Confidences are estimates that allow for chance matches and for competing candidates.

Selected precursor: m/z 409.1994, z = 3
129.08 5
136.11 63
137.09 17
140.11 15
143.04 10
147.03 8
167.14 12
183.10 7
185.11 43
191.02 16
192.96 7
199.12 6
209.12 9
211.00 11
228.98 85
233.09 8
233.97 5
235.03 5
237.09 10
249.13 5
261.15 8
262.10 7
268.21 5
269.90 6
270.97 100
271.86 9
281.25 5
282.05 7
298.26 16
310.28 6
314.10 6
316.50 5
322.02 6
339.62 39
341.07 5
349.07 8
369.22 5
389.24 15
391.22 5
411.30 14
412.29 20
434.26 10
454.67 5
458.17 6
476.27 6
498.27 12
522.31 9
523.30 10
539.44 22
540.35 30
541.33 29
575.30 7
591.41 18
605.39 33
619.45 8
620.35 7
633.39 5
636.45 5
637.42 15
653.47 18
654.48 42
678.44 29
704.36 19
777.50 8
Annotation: 185.11: y1+, 339.62: y5++, 678.44: y5+, 412.29: y3+, 389.24: y6++, 167.14: y1-H2O+, 498.27: y8++, 523.30: y4-H2O+, 777.50: y6+
Peptide: ETSMVHELNR(+10.01)
Confidence: 99%
PTMs: a heavy SILAC label on R10
Chemical formula: C43[13C]6H82N12[15N]4O18S
Calculated mass: 1224.5796 Da
Matched intensity: 19%
Source protein: Protein transport protein Sec61 subunit alpha isoform 1 (SEC61A1, P61619)
Protein positions: 406-415
Measured neutral mass: 1224.576 Da
Residues the ladder does not order: E1-T2, S3-M4, H6-E7, L8-N9

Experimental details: The sample is from Homo sapiens. Recorded for this sample: strain: HEK293 Flp-In T-REx; material: whole cell lysate; medium: SILAC DMEM high glucose with 10% dialyzed FBS; time: 72 h after siRNA transfection; silac mix: TRABD siRNA versus non-targeting siRNA. Digest: trypsin. Peptides were fragmented with HCD and the spectra were recorded on Orbitrap Ascend. MS2 resolution: low (0.5 m/z tolerance).